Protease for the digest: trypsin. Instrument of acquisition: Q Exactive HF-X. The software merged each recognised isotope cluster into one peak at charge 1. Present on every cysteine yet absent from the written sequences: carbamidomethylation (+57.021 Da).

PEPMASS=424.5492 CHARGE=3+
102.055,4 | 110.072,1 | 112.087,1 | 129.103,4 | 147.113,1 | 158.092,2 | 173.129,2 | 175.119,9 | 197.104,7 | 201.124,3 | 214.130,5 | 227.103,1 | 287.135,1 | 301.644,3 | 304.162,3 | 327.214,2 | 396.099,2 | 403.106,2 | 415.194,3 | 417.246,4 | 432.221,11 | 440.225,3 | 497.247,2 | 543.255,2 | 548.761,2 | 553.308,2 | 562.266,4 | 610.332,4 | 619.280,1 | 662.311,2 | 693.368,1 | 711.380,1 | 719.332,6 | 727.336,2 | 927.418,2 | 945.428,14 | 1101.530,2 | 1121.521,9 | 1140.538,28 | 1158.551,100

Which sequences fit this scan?
- IGRPEGTEQER (99%)

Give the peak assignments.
{"E immonium": 102.06, "R-17 immonium": 112.09, "y1-17": 158.09, "y1": 175.12, "internal GR": 214.13, "internal PE": 227.10, "y2-17": 287.14, "y2": 304.16, "b3": 327.21, "y3-17": 415.19, "y3": 432.22, "internal GRPE": 440.23, "y4-18": 543.26, "b5": 553.31, "b6": 610.33, "y5": 662.31, "b7-18": 693.37, "b7": 711.38, "y6": 719.33, "y8-18": 927.42, "y8": 945.43, "y9": 1101.53, "y10-18": 1140.54, "y10": 1158.55}

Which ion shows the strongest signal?
For m/z 1158.551, the assignment is y10: the last 10 residues (GRPEGTEQER), charge 1+.

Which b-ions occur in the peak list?
b3, b5, b6 and b7.